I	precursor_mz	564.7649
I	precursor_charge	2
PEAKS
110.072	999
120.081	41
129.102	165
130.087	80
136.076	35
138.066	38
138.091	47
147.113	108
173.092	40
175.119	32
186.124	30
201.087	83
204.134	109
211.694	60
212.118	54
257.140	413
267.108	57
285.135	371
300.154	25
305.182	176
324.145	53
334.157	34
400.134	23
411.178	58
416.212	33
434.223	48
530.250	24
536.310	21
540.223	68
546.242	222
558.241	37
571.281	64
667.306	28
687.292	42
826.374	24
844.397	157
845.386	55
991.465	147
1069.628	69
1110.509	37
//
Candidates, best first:
1. HFSWHETGK - secure
Mods: none | Molecular formula: C52H69N15O14 | Calculated monoisotopic mass: 1127.5148 Da | Precursor mass error: +0.4 ppm | Share of listed intensity explained: 78% | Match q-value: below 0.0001 | Residues the ladder does not order: S3-W4
Annotation: 110.072: immonium H; 257.140: a2; 285.135: b2; 305.182: y3; 129.102: y1-H2O; 844.397: y7; 991.465: y8; 204.134: y2; 147.113: y1; 130.087: y1-NH3; 540.223: internal SWHE; 571.281: y5; 411.178: internal SWH; 267.108: internal HE; 324.145: internal WH; 434.223: y4; 120.081: immonium F; 558.241: b4; 416.212: y4-H2O; 186.124: y2-H2O; 826.374: y7-H2O; 530.250: a4

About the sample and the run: Sample organism: Bacillus subtilis subsp. subtilis str. 168. Proteolysis: trypsin. Data acquired on Q Exactive.